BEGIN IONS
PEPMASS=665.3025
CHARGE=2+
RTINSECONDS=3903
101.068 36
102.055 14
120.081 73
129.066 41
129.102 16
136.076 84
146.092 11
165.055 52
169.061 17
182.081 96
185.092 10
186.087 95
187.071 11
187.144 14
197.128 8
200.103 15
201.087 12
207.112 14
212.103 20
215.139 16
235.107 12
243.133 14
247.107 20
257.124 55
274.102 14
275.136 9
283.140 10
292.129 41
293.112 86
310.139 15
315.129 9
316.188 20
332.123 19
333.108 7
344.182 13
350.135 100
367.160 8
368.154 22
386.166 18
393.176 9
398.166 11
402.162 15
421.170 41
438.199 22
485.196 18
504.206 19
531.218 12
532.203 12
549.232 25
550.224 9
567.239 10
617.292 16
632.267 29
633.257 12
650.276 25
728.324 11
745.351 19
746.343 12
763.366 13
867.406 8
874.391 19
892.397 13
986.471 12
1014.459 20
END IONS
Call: FSDAQTIEAGQY, probability 0.99
Mods: none
Theoretical neutral mass: 1328.5885 Da
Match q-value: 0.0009
Protein: Probable E3 ubiquitin-protein ligase HERC1 (HERC1, Q15751)
Protein's organism: Homo sapiens
Observed mass: 1328.590 Da
Order not shown by the fragments: F1-S2
Peak annotations: 182.08 y(1), 310.14 y(2), 367.16 y(3), 438.20 y(4), 567.24 y(5), 235.11 b(2), 350.14 b(3), 421.17 b(4), 549.23 b(5), 650.28 b(6), 763.37 b(7), 892.40 b(8), 292.13 y(2)-H2O, 293.11 y(2)-NH3, 332.12 b(3)-H2O, 531.22 b(5)-H2O, 532.20 b(5)-NH3, 632.27 b(6)-H2O, 745.35 b(7)-H2O, 874.39 b(8)-H2O, 207.11 a(2), 393.18 a(4), 129.07 int(AG), 186.09 int(GQ), 187.07 int(DA), 187.14 int(TI-CO), 197.13 int(TI-H2O), 200.10 int(AQ), 201.09 int(EA), 215.14 int(TI), 243.13 int(IE), 257.12 int(AGQ), 274.10 int(SDA), 315.13 int(DAQ), 344.18 int(TIE), 386.17 int(EAGQ), 402.16 int(SDAQ), 102.06 imm(E), 120.08 imm(F), 136.08 imm(Y)

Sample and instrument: The analysed material came from Homo sapiens. Conditions of this sample: extract: MHC class I immunoprecipitated peptides. Digestion enzyme: none used. The peptides were measured on orbitrap.